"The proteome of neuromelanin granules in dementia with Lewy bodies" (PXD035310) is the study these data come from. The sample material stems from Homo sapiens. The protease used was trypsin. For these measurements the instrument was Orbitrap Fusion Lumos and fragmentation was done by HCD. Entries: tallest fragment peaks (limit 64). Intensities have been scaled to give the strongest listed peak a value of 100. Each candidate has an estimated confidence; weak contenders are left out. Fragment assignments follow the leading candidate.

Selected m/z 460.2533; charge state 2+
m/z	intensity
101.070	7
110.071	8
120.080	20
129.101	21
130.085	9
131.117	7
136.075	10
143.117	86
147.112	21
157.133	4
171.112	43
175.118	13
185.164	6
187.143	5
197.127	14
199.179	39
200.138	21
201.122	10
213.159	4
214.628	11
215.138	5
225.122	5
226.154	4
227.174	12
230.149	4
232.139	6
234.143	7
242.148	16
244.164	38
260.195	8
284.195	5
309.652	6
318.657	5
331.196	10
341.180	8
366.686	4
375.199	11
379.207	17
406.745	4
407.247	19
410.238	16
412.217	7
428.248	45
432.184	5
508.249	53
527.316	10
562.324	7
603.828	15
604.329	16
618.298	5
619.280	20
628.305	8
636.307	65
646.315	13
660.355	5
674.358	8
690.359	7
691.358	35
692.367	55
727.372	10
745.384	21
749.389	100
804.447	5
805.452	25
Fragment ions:
- 175.118: y1 +R
- 232.139: y2 +G
- 379.207: y3 +F
- 508.249: y4 +E
- 636.307: y5 +Q
- 318.657: y5++
- 749.389: y6 +L
- 375.199: y6++
- 171.112: b2 +AV
- 284.195: b3 +L
- 745.384: b7
- 618.298: y5-H2O
- 619.280: y5-NH3
- 309.652: y5-H2O++
- 366.686: y6-NH3++
- 727.372: b7-H2O
- 143.117: a2
- 185.164: internal VL-CO
- 213.159: internal VL
- 242.148: internal LQ
- 101.070: Q immonium
- 120.080: F immonium
ID: AVLQEFGR
Confidence: very strong
Next best: none
Molecular formula: C41H66N12O12; Precursor error: -0.3 ppm; From protein: Dehydrogenase/reductase SDR family member 7 (DHRS7, Q9Y394); Position in protein: 124-131; Taxon: Homo sapiens; Observed mass: 918.492 Da